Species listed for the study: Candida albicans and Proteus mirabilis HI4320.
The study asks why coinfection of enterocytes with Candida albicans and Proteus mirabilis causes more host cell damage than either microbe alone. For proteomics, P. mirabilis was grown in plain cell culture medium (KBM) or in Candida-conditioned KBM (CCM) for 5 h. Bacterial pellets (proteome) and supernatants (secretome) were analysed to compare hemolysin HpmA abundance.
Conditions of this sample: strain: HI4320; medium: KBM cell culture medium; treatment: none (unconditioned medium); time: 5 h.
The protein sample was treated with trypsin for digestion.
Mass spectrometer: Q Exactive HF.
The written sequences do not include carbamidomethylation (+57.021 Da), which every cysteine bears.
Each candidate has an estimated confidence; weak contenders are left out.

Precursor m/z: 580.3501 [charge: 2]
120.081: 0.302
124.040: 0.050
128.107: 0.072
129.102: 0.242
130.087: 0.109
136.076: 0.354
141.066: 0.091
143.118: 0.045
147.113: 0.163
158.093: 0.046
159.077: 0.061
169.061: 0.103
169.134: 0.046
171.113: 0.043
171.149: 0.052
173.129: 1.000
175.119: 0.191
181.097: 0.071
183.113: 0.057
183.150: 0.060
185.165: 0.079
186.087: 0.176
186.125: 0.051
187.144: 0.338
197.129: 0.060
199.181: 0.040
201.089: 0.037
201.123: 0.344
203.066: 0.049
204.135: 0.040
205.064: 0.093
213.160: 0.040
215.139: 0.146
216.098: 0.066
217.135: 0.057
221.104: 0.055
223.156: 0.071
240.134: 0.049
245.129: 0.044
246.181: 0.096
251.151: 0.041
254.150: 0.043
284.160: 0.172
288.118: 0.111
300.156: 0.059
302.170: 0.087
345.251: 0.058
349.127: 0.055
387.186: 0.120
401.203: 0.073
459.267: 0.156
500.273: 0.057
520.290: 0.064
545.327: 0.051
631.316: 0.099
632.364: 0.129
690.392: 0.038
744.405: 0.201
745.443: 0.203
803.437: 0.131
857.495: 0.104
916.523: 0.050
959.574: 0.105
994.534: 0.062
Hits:
1. TVTILSAEVVK (confidence 0.99)
Molecular formula: C52H94N12O17; Calculated monoisotopic mass: 1158.6860 Da; Precursor error: -0.3 ppm; Explained intensity: 43%; Cleavages seen: 8 of 10; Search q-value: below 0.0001; Protein match: Peptidyl-prolyl cis-trans isomerase (ppiA, B4EZ63); Species: Proteus mirabilis; Observed mass: 1158.686 Da; Order taken from the database: T1-V2, A7-E8
What each peak is:
120.081: 0.302 unknown
124.040: 0.050 unknown
128.107: 0.072 unknown
129.102: 0.242 y1-H2O+
130.087: 0.109 y1-NH3+
136.076: 0.354 unknown
141.066: 0.091 unknown
143.118: 0.045 unknown
147.113: 0.163 y1+
158.093: 0.046 unknown
159.077: 0.061 unknown
169.061: 0.103 unknown
169.134: 0.046 unknown
171.113: 0.043 unknown
171.149: 0.052 unknown
173.129: 1.000 a2+
175.119: 0.191 unknown
181.097: 0.071 unknown
183.113: 0.057 b2-H2O+
183.150: 0.060 unknown
185.165: 0.079 unknown
186.087: 0.176 unknown
186.125: 0.051 unknown
187.144: 0.338 unknown
197.129: 0.060 unknown
199.181: 0.040 unknown
201.089: 0.037 unknown
201.123: 0.344 b2+
203.066: 0.049 unknown
204.135: 0.040 unknown
205.064: 0.093 unknown
213.160: 0.040 unknown
215.139: 0.146 unknown
216.098: 0.066 unknown
217.135: 0.057 unknown
221.104: 0.055 unknown
223.156: 0.071 unknown
240.134: 0.049 unknown
245.129: 0.044 unknown
246.181: 0.096 y2+
251.151: 0.041 unknown
254.150: 0.043 unknown
284.160: 0.172 b3-H2O+
288.118: 0.111 internal SAE
300.156: 0.059 internal AEV
302.170: 0.087 b3+
345.251: 0.058 y3+
349.127: 0.055 unknown
387.186: 0.120 internal SAEV
401.203: 0.073 internal LSAE
459.267: 0.156 unknown
500.273: 0.057 unknown
520.290: 0.064 unknown
545.327: 0.051 y5+
631.316: 0.099 unknown
632.364: 0.129 y6+
690.392: 0.038 unknown
744.405: 0.201 unknown
745.443: 0.203 y7+
803.437: 0.131 unknown
857.495: 0.104 unknown
916.523: 0.050 unknown
959.574: 0.105 y9+
994.534: 0.062 unknown